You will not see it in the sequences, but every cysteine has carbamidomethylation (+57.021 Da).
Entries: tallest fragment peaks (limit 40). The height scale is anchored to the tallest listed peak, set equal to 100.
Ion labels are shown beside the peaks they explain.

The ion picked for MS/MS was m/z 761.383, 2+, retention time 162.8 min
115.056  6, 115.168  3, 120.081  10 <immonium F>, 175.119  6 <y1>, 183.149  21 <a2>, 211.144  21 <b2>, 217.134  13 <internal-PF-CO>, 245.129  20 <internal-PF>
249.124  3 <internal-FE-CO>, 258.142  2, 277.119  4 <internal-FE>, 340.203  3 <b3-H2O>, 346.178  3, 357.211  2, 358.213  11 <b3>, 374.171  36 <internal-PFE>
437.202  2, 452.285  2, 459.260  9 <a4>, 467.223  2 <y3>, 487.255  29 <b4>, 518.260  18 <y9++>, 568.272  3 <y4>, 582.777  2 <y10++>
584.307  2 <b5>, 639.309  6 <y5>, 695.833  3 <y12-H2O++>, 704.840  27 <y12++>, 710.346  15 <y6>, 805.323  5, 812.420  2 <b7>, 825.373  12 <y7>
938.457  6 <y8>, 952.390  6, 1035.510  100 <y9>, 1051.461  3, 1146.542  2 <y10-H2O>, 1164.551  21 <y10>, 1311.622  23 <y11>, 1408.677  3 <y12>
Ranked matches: {"LPFEPIDAATYER": "99%"}
PTMs: none | Theoretical neutral mass: 1520.7511 Da | Cleavages seen: 11 of 12 | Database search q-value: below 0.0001 | Observed mass: 1520.751 Da

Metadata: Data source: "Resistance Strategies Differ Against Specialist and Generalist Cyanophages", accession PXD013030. Recorded for this sample: organism: Synechococcus; treatment: cyanophage infection. Peptides were generated by digestion with trypsin. MS instrument: Q Exactive | fragmentation: HCD.